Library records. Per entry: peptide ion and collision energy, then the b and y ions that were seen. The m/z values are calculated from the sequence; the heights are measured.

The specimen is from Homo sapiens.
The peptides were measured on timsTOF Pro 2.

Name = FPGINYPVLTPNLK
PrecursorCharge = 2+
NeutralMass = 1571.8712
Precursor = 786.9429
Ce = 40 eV
1) moz 302.150, h 25, assignment b3
2) moz 374.240, h 32, assignment y3
3) moz 415.234, h 38, assignment b4
4) moz 471.293, h 100, assignment y4
5) moz 529.277, h 18, assignment b5
6) moz 572.340, h 43, assignment y5
7) moz 685.424, h 30, assignment y6
8) moz 692.340, h 60, assignment b6
9) moz 784.493, h 30, assignment y7
10) moz 789.393, h 32, assignment b7
11) moz 881.545, h 58, assignment y8
12) moz 888.461, h 33, assignment b8
13) moz 1001.545, h 28, assignment b9
14) moz 1044.609, h 34, assignment y9
15) moz 1102.593, h 28, assignment b10
16) moz 1158.652, h 25, assignment y10
17) moz 1271.736, h 28, assignment y11
18) moz 1313.689, h 21, assignment b12
19) moz 1328.757, h 19, assignment y12
20) moz 1426.773, h 34, assignment b13

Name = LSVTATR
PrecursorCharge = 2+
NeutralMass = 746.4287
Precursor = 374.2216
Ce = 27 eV
1) moz 276.167, h 10, assignment y2
2) moz 347.204, h 27, assignment y3
3) moz 401.239, h 16, assignment b4
4) moz 448.251, h 11, assignment y4
5) moz 547.320, h 41, assignment y5
6) moz 634.352, h 100, assignment y6

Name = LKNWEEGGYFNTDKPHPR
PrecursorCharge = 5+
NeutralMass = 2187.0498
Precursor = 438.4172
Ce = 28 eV
1) moz 242.186, h 44, assignment b2
2) moz 272.172, h 31, assignment y2
3) moz 356.229, h 40, assignment b3
4) moz 409.231, h 38, assignment y3
5) moz 429.211, h 20, assignment b7^2
6) moz 482.752, h 30, assignment y8^2
7) moz 506.283, h 81, assignment y4
8) moz 542.309, h 40, assignment b4
9) moz 556.286, h 100, assignment y9^2
10) moz 634.378, h 32, assignment y5
11) moz 671.351, h 28, assignment b5
12) moz 749.405, h 59, assignment y6
13) moz 850.453, h 48, assignment y7
14) moz 914.437, h 33, assignment b8
15) moz 964.496, h 16, assignment y8
16) moz 1077.500, h 19, assignment b9
17) moz 1111.564, h 28, assignment y9